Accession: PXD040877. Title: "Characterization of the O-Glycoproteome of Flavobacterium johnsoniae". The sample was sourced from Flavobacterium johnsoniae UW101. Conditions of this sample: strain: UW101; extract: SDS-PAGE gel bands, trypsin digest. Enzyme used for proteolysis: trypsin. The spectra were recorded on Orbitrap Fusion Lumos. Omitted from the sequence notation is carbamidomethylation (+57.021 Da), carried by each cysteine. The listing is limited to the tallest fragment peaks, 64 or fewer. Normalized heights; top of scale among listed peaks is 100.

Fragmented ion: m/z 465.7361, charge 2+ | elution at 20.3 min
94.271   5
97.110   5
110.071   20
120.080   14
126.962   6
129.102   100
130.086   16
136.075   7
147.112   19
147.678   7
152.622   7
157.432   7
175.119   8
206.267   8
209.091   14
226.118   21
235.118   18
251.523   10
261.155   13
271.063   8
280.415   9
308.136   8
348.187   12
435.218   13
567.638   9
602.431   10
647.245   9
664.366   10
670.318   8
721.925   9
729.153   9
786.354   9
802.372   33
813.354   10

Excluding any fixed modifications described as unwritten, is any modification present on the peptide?
No modifications to list.

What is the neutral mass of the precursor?
929.458 Da. Working: subtract the proton mass 1.00728 from the m/z, then multiply by 2.

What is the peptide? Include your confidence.
KGYFSSNK (prob. 99%)

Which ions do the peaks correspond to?
129.102 y1-H2O+, 802.372 y7+, 147.112 y1+, 130.086 y1-NH3+, 120.080 imm. F, 261.155 y2+, 435.218 y4+, 348.187 y3+, 670.318 b6+, 136.075 imm. Y

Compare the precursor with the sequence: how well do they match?
The calculated value is m/z 465.7376, and the resulting error is -3.3 ppm.

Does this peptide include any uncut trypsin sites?
Yes, 1; the enzyme did not cut after K1.